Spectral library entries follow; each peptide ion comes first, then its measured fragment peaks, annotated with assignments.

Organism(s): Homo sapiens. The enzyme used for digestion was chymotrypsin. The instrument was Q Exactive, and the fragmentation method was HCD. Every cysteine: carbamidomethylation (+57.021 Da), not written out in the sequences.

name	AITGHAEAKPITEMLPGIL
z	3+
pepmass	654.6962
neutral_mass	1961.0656
                mz Relative intensity         assignment
--------------------------------------------------------
           120.081               1000
           129.102                 80
           132.102                724                 y1
           136.076                 79
           143.117                 79
           155.082                382
           157.134                129                 a2
           166.086                539
           169.097                102
           171.113                 86
           183.149                206
           185.128                 78                 b2
           185.165                 94
           188.070                 89
           197.128                 67
           205.097                 70
           211.144                103
           213.159                 96
           229.154                209
           231.097                109
           240.171                269
           245.186                116                 y2
           253.117                273
           268.166                258             b3-H2O
           294.182                105
           298.140                 91
           313.155                130
           362.137                 73           int(TEM)
           399.260                365                 y4
           429.206                 75
           441.233                145          int(PITE)
           480.251                171                 b5
           551.299                170                 b6
           569.314                 68
           660.348                100              b13++
           675.863                 72
           676.366                227
           680.339                170                 b7
           688.373                 99
           689.355                 78
           694.383                 75
           716.885                138
           717.378                188
           725.871                349              b14++
           737.889                 87
           744.403                 70
           751.374                236                 b8
           760.411                103
           764.910                 99
           768.408                230
           768.921                148
           773.907                 82          b15-NH3++
           782.415                331              b15++
           794.427                 78
           802.904                168
           825.431                120
           845.450                101
           850.444                103          b17-H2O++
           857.397                113
           859.447                263              b17++
           872.485                 71
           879.463                146                 b9
           928.444                101
          1351.721                 89
END
Confidence in the match: 99%

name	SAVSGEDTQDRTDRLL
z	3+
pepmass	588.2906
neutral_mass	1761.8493
                mz Relative intensity         assignment
--------------------------------------------------------
           129.102                152
           131.082                216                 a2
           133.061                 36
           136.076                311
           143.118                 28
           145.061                 26
           159.076                247                 b2
           159.112                 36         int(VS-CO)
           165.055                 46
           173.128                 35
           182.081                102
           187.108                 52            int(VS)
           200.139                 22
           213.123                 68
           226.155                 28
           244.128                 17           int(VSG)
           258.145                 84                 b3
           310.176                 18
           333.695                 38
           345.143                 74           int(DTQ)
           387.235                 47               y6++
           401.287                 52                 y3
           425.202                 17
           529.224                 29
           548.266                 51
           552.069                 27
           552.319                 26
           559.302                147               y9++
           579.329                 18
           583.577                 24
           583.828                 32
           584.078                 26
           600.344                 18
           616.814                 65              y10++
           631.272                 18
           653.301                 17
           666.385                 19
           673.306                 18
           676.871                 18
           681.328                 41
           690.891                 36
           696.820                 45
           701.309                118
           709.847                354              y12++
           744.357                 45          y13-H2O++
           744.855                 51          y13-NH3++
           746.354                 20
           749.395                 30
           753.363               1000              y13++
           758.352                 22
           758.857                 29
           773.468                 25                 y6
           781.407                 33
           789.871                 22
           793.896                 29          y14-H2O++
           802.897                292              y14++
           804.354                 65
           826.443                 17
           832.348                250
           949.485                 18
           967.420                 35
           981.528                 25
           995.411                 66
          1105.435                 25
END
Confidence in the match: 99%

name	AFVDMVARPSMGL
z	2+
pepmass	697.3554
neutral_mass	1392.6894
                mz Relative intensity         assignment
--------------------------------------------------------
           120.081               1000         F immonium
           129.102                264
           132.102                201                 y1
           136.075                133
           143.118                 76
           159.076                152
           159.091                175
           166.086                475
           169.097                 80
           169.134                 92
           175.087                 76
           182.081                128
           188.071                323
           189.124                 99                 y2
           191.118                765                 a2
           199.180                129
           200.139                 96
           201.123                100
           203.139                 83
           205.097                276
           219.113                870                 b2
           227.175                103
           237.123                146
           248.069                133
           256.093                154
           271.140                229
           273.158                 91
           279.169                 95
           292.132                 74
           318.181                208                 b3
           327.130                112
           345.141                 81
           346.143                100           int(VDM)
           362.171                 77           int(FVD)
           381.151                 76
           433.206                157                 b4
           488.251                 74
           504.248                309                 y5
           564.250                 98                 b5
           627.342                 96
           641.336                103
           660.350                268                 y6
           672.390                161
           683.887                112
           690.361                262
           731.386                776                 y7
           763.895                101
           771.459                318
           830.456                579                 y8
           849.314                 91
           854.433                108
           884.546                217
           890.454                290                 b8
           951.470                 86
           961.498                347                 y9
           962.389                 94
          1013.547                119
          1047.488                 76
          1075.488                212
          1076.520                921                y10
          1139.625                120
          1145.596                231
          1175.586                427                y11
          1188.572                125
END
Confidence in the match: 99%

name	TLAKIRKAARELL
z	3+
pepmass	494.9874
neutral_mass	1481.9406
                mz Relative intensity         assignment
--------------------------------------------------------
           120.081                 17
           129.102                 72
           132.102                 31                 y1
           136.076                 17
           143.118                 27
           166.086                 10
           167.080                 10
           169.134                 15
           182.081                 13
           187.144                567                 a2
           195.077                 29
           200.139                 15            int(AK)
           213.087                 27
           215.139                106                 b2
           217.118                 11
           230.114                 14
           235.120                 12
           241.081                 25
           318.148                 11
           325.612                 35
           339.610                 16
           423.610                 46             y11+++
           429.222                 15
           445.858                 13
           457.294                 27
           461.305                 70             y12+++
           463.756                 21
           478.805                 12               y8++
           480.315                 16
           483.551                 36
           488.984                 38        prec-H2O+++
           489.555                 36
           499.201                 10
           503.278                 14
           512.282                 30
           535.345                 62               y9++
           541.154                 13
           548.735                 12
           569.366                 15
           569.708                 11
           569.859                 12
           578.370                 58
           599.392                146              y10++
           601.368                 14                 y5
           614.285                 29
           626.399                 74          y11-NH3++
           634.911               1000              y11++
           654.307                 11
           669.801                 13
           672.404                 10                 y6
           691.453                 91              y12++
           702.413                 26
           789.446                 65
           800.507                 12
           861.450                 13
           926.506                 17
END
Confidence in the match: 99%

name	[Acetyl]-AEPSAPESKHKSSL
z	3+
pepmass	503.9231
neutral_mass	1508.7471
                mz Relative intensity         assignment
--------------------------------------------------------
           120.080                 89
           129.065                108
           129.102                629
           130.049                 84
           131.082                174
           136.075                156
           147.076                256
           156.077                116
           157.060                 86
           159.076                143
           159.091                240
           166.086                 99
           167.081                138
           175.071                192
           181.097                 99
           185.092                158
           188.071                161
           201.123                 86             y2-H2O
           205.097                 91
           209.092                117
           227.102                103
           238.118                272       int(PSA-H2O)
           243.096                 89                 b2
           256.130                153           int(PSA)
           296.123                112
           322.187                197
           393.727                124               y7++
           421.194                 95
           423.227                817             y12+++
           429.707                603
           434.257                106                 y4
           437.213                 91
           458.247                131               y8++
           494.729                140
           495.226                221
           497.768                 87           y9-H2O++
           497.928                119
           498.265                124           y9-NH3++
           498.617                 98
           506.775               1000               y9++
           542.291                337              y10++
           550.606                108
           550.940                165
           569.268                 85
           571.321                229                 y5
           585.808                450              y11++
           588.950                117
           589.282                173
           593.320                126
           612.626                 94
           612.964                209
           625.328                104          y12-H2O++
           634.335                730              y12++
           684.287                131
           689.853                 91          y13-H2O++
           723.859                108
           779.381                128
           781.357                 87
           786.445                108                 y7
           816.397                156
           825.406                180
           883.421                181
          1012.542                383                 y9
          1083.573                 84                y10
END
Confidence in the match: 99%